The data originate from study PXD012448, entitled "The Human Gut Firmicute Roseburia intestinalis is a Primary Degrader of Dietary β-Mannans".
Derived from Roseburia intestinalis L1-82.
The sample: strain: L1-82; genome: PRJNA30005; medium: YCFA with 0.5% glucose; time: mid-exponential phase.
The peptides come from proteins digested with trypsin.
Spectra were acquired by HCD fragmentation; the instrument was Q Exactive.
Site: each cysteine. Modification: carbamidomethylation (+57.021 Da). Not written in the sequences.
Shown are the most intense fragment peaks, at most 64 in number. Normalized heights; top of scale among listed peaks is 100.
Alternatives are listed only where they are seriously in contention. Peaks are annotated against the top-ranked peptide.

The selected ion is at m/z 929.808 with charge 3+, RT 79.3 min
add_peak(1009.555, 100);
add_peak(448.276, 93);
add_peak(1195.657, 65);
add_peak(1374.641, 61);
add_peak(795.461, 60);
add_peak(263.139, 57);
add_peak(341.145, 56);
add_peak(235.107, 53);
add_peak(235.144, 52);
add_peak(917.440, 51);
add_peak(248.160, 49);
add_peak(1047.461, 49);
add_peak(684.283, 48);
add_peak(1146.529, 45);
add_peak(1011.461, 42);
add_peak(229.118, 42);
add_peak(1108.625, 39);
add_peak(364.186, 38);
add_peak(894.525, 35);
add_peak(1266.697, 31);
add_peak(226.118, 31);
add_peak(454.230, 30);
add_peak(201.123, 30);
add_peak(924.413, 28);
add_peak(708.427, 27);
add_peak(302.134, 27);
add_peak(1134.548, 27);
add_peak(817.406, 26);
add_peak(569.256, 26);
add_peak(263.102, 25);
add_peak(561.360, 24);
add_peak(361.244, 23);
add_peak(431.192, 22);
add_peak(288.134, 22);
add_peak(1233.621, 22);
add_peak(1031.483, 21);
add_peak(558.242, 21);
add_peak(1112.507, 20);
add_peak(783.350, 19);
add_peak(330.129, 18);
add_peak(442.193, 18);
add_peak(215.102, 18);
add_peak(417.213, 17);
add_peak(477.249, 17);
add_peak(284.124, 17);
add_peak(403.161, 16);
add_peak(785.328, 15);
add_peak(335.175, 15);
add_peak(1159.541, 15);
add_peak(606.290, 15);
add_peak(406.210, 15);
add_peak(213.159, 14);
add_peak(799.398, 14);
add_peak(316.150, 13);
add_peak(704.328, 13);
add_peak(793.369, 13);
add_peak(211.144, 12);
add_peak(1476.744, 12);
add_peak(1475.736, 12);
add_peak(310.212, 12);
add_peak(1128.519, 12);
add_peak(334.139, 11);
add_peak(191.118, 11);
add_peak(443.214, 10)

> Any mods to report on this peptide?
None to report.

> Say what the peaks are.
internal-VT: 201.123
internal-VL: 213.159
internal-DV: 215.102
internal-PQ: 226.118
internal-DI: 229.118
internal-SF: 235.107
a(2): 235.144
y(2): 248.160
internal-DF: 263.102
b(2): 263.139
internal-SVD-H2O: 284.124
internal-SVD: 302.134
internal-DDV: 330.129
internal-DFA: 334.139
internal-PQD: 341.145
y(3): 361.244
b(3): 364.186
internal-TPQD: 442.193
internal-IDDV: 443.214
y(4): 448.276
internal-PQDI: 454.230
y(5): 561.360
internal-PQDID: 569.256
internal-PQDIDD: 684.283
b(6): 704.328
y(6): 708.427
y(7): 795.461
b(7)-H2O: 799.398
b(7): 817.406
y(8): 894.525
y(9): 1009.555
b(9): 1047.461
y(10): 1108.625
b(10)-H2O: 1128.519
b(10): 1146.529
y(11): 1195.657
y(12): 1266.697
b(12): 1374.641

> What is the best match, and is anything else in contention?
YVTPQDIDDVLDFASVDVSFISLTK [99%]

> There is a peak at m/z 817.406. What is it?
m/z: 817.406 | Ion: b(7) | Description: the first 7 residues (YVTPQDI), charge 1+

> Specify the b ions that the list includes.
b2, b3, b6, b7, b9, b10 and b12.

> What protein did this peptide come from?
Hemolysin A (tlyA, A0AAQ2UE94), residues 135 to 159 (not unique: other genes encoding it, 1).